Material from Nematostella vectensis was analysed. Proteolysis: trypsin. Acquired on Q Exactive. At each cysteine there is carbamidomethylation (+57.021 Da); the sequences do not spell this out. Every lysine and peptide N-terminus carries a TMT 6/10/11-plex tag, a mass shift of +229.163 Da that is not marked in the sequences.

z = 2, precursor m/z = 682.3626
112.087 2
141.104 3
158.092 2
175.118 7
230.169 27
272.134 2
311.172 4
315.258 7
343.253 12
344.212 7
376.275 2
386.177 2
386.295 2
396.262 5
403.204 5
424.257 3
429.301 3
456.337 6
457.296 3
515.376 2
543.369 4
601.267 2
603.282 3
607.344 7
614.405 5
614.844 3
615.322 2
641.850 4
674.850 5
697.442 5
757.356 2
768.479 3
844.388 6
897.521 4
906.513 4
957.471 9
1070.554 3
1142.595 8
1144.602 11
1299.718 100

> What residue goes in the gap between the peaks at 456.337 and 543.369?
The observed gap, 87.032, agrees with the residue mass of serine (S), 87.032.

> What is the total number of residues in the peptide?
10 residues.

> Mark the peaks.
* 175.118 = y1
* 403.204 = y3
* 603.282 = y5
* 343.253 = b1
* 456.337 = b2
* 543.369 = b3
* 614.405 = b4
* 158.092 = y1-NH3
* 272.134 = y2-NH3
* 386.177 = y3-NH3
* 757.356 = y7-CH4SO
* 844.388 = y8-CH4SO
* 957.471 = y9-CH4SO
* 697.442 = b5-CH4SO
* 768.479 = b6-CH4SO
* 897.521 = b7-CH4SO
* 315.258 = a1
* 515.376 = a3
* 112.087 = R-NH3 immonium
* 230.169 = cleaved tag

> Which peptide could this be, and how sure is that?
LLSAM(ox)AENNR - 99%

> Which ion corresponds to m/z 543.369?
m/z 543.369 is assigned as b3, that is, the first 3 residues (LLS), charge 1+.